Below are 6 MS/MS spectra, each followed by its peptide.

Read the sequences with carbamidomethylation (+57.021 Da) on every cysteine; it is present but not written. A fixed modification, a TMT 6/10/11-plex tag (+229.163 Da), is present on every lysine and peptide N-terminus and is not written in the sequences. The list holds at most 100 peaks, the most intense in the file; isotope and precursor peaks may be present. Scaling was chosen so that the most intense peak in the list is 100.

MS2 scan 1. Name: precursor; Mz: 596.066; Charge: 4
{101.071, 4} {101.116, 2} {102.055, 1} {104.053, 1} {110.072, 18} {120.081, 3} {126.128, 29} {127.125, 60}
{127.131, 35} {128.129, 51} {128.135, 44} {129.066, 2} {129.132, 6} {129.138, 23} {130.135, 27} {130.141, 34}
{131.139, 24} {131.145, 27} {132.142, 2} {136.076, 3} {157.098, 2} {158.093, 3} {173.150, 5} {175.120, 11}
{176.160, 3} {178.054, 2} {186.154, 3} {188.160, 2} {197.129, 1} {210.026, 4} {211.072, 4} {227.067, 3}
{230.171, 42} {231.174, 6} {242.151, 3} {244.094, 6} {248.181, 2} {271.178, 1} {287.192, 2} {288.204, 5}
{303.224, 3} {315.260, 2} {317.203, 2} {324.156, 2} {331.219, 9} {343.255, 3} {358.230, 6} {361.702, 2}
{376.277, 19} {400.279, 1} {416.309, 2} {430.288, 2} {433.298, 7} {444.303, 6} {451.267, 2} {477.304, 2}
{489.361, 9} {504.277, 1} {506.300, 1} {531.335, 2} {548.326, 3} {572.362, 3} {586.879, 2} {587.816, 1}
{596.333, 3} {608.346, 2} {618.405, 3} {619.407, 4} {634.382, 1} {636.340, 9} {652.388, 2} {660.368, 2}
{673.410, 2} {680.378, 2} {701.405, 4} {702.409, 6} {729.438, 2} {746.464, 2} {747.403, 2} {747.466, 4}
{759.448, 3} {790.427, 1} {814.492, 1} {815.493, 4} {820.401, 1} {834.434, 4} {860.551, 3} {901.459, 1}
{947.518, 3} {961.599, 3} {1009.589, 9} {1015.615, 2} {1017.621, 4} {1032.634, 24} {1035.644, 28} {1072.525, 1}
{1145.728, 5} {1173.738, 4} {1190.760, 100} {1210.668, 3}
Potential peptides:
#1 QFMHQGNVAETTRFEK - 90%
Source protein: Coiled-coil and C2 domain-containing protein 1B (CC2D1B, Q5T0F9)
Residues: 640-655
Species: Homo sapiens
Fragment assignments:
- 101.07: imm. Q
- 102.06: imm. E
- 104.05: imm. M
- 110.07: imm. H
- 120.08: imm. F
- 126.13: tag reporter
- 127.13: tag reporter
- 127.13: tag reporter
- 128.13: tag reporter
- 128.14: tag reporter
- 129.13: tag reporter
- 129.14: tag reporter
- 130.14: tag reporter
- 130.14: tag reporter
- 131.14: tag reporter
- 131.15: tag reporter
- 132.14: tag reporter iso1
- 230.17: cleaved tag
- 231.17: cleaved tag iso1
- 358.23: b1+
- 376.28: y1+
- 477.30: a2+
- 608.35: a3+
- 634.38: y3-H2O+
- 636.34: b3+
- 652.39: y3+
- 901.46: b5+
- 1072.53: b7+
- 1210.67: y8+

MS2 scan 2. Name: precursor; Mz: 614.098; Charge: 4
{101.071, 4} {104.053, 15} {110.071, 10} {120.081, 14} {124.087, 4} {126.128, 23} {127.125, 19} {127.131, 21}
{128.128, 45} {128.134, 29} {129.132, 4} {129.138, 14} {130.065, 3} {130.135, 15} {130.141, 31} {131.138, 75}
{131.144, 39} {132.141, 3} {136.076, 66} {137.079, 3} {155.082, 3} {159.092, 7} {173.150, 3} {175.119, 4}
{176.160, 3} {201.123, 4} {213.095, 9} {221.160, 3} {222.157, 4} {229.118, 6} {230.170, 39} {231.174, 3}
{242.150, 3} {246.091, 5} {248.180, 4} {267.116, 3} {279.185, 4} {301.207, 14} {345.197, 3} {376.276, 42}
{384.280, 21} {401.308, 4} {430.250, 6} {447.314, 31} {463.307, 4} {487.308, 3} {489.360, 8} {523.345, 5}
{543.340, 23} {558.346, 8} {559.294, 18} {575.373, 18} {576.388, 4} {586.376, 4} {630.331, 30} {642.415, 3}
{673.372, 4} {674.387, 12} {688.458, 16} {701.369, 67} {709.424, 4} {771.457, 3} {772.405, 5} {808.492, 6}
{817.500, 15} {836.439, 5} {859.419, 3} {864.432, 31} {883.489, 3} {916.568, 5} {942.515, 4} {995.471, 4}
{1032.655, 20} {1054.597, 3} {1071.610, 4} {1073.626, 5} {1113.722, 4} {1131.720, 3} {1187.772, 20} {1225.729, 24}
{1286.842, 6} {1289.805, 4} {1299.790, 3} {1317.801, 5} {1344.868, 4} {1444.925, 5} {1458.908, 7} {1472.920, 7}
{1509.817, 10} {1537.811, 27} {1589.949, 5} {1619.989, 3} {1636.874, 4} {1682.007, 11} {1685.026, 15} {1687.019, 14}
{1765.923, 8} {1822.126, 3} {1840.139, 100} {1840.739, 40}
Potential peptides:
#1 EDNLYYGNLGIVPSSIIK - 90%
Source protein: Cation channel sperm-associated auxiliary subunit delta (CATSPERD, Q86XM0)
Residues: 312-329
Species: Homo sapiens
Fragment assignments:
- 126.13: tag reporter
- 127.13: tag reporter
- 127.13: tag reporter
- 128.13: tag reporter
- 128.13: tag reporter
- 129.13: tag reporter
- 129.14: tag reporter
- 130.14: tag reporter
- 130.14: tag reporter
- 131.14: tag reporter
- 131.14: tag reporter
- 132.14: tag reporter iso1
- 136.08: imm. Y
- 137.08: imm. Y iso1
- 230.17: cleaved tag
- 231.17: cleaved tag iso1
- 376.28: y1+
- 489.36: y2+
- 673.37: a4+
- 701.37: b4+
- 836.44: a5+
- 864.43: b5+
- 1589.95: y13+

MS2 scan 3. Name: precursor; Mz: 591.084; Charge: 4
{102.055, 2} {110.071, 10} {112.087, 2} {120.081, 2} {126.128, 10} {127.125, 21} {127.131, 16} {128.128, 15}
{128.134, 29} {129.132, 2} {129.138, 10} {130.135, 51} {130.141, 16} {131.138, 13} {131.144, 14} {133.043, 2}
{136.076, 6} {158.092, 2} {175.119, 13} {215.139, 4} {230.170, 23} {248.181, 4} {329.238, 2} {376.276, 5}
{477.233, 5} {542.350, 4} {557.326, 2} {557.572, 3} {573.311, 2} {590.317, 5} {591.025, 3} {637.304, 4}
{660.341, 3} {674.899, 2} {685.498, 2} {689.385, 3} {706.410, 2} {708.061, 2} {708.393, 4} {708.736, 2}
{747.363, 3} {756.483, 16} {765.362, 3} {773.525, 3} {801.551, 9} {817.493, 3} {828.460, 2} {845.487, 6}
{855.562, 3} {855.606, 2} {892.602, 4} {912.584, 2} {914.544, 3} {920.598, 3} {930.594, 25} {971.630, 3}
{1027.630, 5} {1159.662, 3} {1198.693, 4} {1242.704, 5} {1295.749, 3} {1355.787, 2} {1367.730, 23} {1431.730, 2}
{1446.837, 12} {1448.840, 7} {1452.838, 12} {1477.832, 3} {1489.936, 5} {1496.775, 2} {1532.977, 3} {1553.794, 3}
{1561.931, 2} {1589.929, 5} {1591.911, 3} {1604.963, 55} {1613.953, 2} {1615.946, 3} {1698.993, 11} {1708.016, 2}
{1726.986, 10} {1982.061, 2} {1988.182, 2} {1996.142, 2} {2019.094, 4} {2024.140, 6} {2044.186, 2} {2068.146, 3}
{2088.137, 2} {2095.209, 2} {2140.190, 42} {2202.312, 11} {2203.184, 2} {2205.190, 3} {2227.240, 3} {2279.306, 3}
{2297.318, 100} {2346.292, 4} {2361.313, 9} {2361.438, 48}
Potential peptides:
#1 SCLVRPLM(+15.99)NDEGLKVR - 90%
Source protein: Aldehyde dehydrogenase, dimeric NADP-preferring (ALDH3A1, P30838)
Residues: 427-442
Species: Homo sapiens
Fragment assignments:
- 102.06: imm. E
- 112.09: imm. R-NH3
- 126.13: tag reporter
- 127.13: tag reporter
- 127.13: tag reporter
- 128.13: tag reporter
- 128.13: tag reporter
- 129.13: tag reporter
- 129.14: tag reporter
- 130.14: tag reporter
- 130.14: tag reporter
- 131.14: tag reporter
- 131.14: tag reporter
- 133.04: imm. C(cam)
- 158.09: y1-NH3+
- 175.12: y1+
- 230.17: cleaved tag
- 477.23: b2+
- 689.39: b4+
- 801.55: y5+
- 817.49: a5+
- 828.46: b5-NH3+
- 845.49: b5+
- 912.58: y6-H2O+
- 930.59: y6+
- 1159.66: y8+
- 1242.70: y9-CH4SO+
- 1355.79: y10-CH4SO+
- 1367.73: b10-CH4SO+
- 1431.73: b10+
- 1452.84: y11-CH4SO+
- 1496.78: b11-CH4SO+
- 1553.79: b12-CH4SO+
- 1708.02: y13-CH4SO+
- 2024.14: b14-CH4SO+
- 2088.14: b14+
- 2361.31: p+

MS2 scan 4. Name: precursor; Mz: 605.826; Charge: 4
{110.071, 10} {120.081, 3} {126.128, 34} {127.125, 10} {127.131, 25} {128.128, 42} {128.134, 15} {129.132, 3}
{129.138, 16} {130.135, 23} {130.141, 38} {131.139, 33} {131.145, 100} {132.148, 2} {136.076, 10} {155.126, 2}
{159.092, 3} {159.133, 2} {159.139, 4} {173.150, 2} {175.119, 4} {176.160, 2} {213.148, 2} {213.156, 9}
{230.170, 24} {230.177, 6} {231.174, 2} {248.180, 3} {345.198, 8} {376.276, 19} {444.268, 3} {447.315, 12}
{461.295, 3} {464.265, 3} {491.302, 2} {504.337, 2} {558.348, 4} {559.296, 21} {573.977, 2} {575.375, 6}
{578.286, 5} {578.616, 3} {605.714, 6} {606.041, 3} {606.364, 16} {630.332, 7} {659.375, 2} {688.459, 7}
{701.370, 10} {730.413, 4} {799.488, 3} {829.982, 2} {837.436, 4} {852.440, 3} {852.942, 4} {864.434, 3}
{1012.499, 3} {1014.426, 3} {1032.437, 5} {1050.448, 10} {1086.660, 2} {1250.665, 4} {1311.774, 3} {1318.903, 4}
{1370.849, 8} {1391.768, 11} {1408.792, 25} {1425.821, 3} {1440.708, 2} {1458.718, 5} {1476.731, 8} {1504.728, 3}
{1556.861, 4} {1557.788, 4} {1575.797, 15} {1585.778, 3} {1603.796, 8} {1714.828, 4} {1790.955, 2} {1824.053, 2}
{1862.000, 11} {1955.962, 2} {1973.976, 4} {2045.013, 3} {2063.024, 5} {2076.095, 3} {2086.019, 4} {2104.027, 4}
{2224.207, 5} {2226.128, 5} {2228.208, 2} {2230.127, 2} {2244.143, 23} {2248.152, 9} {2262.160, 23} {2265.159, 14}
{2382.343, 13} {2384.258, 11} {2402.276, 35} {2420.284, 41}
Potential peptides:
#1 DERTFHIFYYMIAGAK - 90%
Source protein: Myosin-11 (MYH11, P35749)
Residues: 277-292
Species: Homo sapiens
Fragment assignments:
- 110.07: imm. H
- 120.08: imm. F
- 126.13: tag reporter
- 127.13: tag reporter
- 127.13: tag reporter
- 128.13: tag reporter
- 128.13: tag reporter
- 129.13: tag reporter
- 129.14: tag reporter
- 130.14: tag reporter
- 130.14: tag reporter
- 131.14: tag reporter
- 131.15: tag reporter
- 132.15: tag reporter iso1
- 136.08: imm. Y
- 230.17: cleaved tag
- 231.17: cleaved tag iso1
- 345.20: b1+
- 376.28: y1+
- 447.32: y2+
- 504.34: y3+
- 558.35: y4-NH3+
- 575.38: y4+
- 578.29: b11+++
- 578.62: b11+++ iso1
- 630.33: b3+
- 688.46: y5+
- 1714.83: b11-H2O+
- 1790.96: y13+
- 1955.96: b14-H2O+
- 1973.98: b14+
- 2045.01: b15+
- 2076.10: y15+
- 2420.28: p+

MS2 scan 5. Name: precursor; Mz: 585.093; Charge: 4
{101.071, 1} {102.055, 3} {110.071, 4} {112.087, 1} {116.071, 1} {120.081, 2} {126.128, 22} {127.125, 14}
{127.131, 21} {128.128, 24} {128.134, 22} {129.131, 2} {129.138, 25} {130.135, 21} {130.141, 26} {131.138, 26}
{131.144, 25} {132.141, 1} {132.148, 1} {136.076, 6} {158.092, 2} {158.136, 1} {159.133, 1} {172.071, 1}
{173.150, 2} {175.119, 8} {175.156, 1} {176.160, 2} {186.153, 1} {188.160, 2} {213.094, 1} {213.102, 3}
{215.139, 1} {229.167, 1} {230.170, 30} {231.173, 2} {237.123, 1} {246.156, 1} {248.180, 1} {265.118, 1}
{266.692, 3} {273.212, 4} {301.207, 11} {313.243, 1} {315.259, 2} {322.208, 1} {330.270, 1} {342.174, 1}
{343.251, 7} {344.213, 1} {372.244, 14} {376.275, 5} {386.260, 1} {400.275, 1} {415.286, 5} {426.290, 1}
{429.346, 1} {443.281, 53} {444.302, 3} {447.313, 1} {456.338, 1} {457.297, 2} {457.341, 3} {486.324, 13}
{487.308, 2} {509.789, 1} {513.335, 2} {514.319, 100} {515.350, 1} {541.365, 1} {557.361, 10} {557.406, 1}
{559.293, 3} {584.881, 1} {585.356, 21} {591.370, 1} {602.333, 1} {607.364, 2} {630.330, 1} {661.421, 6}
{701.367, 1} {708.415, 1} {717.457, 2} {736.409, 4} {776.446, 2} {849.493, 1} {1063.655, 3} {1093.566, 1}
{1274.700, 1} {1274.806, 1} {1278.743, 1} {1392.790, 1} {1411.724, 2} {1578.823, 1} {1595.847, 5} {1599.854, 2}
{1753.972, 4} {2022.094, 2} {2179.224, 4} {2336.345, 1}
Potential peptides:
#1 TLFKDASGNLDKNAR - 90%
Source protein: Dedicator of cytokinesis protein 9 (DOCK9, Q9BZ29)
Residues: 531-545
Species: Homo sapiens
Fragment assignments:
- 112.09: imm. R-NH3
- 120.08: imm. F
- 126.13: tag reporter
- 127.13: tag reporter
- 127.13: tag reporter
- 128.13: tag reporter
- 128.13: tag reporter
- 129.13: tag reporter
- 129.14: tag reporter
- 130.14: tag reporter
- 130.14: tag reporter
- 131.14: tag reporter
- 131.14: tag reporter
- 132.14: tag reporter iso1
- 132.15: tag reporter iso1
- 158.09: y1-NH3+
- 175.12: y1+
- 230.17: cleaved tag
- 231.17: cleaved tag iso1
- 246.16: y2+
- 426.29: b2-H2O+
- 444.30: b2+
- 591.37: b3+
- 602.33: y9++
- 717.46: y4+
- 1063.66: b5+
- 1274.70: y10+
- 1278.74: b8+
- 1392.79: b9+

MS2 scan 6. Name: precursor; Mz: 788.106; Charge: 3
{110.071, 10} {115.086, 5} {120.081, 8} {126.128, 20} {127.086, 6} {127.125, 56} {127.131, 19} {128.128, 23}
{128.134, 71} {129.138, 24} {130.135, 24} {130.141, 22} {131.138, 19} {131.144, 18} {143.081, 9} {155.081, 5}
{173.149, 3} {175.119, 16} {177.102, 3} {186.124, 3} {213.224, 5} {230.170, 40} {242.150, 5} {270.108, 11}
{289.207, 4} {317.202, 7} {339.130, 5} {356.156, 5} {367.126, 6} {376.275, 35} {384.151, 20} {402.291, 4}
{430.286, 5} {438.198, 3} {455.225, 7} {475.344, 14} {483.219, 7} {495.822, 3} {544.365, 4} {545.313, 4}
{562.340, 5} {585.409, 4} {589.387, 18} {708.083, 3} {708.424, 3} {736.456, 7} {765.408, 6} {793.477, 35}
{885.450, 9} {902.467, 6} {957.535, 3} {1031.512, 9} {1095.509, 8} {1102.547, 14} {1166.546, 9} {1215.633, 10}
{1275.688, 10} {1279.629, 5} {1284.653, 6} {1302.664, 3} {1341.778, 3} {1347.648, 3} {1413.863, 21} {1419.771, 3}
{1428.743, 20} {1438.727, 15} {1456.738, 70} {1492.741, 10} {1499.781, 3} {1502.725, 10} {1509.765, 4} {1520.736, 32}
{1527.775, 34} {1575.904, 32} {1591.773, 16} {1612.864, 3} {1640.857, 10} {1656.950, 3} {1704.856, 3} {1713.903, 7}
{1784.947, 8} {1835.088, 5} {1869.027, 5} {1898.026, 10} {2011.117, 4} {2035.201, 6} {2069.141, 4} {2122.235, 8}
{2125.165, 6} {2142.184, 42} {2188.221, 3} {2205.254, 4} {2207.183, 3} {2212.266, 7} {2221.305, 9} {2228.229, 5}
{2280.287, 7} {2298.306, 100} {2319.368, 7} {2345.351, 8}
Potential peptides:
#1 SLM(+15.99)EQDVKENEALLLR - 90%
Source protein: Fermitin family homolog 2 (FERMT2, Q96AC1)
Residues: 258-273
Species: Homo sapiens
Fragment assignments:
- 126.13: tag reporter
- 127.13: tag reporter
- 127.13: tag reporter
- 128.13: tag reporter
- 128.13: tag reporter
- 129.14: tag reporter
- 130.14: tag reporter
- 130.14: tag reporter
- 131.14: tag reporter
- 131.14: tag reporter
- 175.12: y1+
- 230.17: cleaved tag
- 289.21: a1+
- 317.20: b1+
- 402.29: a2+
- 430.29: b2+
- 585.41: y5+
- 885.45: b6-CH4SO+
- 957.54: y8+
- 1341.78: b8-CH4SO+
- 1413.86: y10+
- 1656.95: y12+
- 1713.90: b11-CH4SO+
- 1784.95: b12-CH4SO+
- 1869.03: y14-CH4SO+
- 1898.03: b13-CH4SO+
- 2011.12: b14-CH4SO+

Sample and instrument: Source organism: Homo sapiens. Proteins were cut into peptides with trypsin. The instrument was Q Exactive HF-X. Note that fragments of known charge are reported as if singly charged.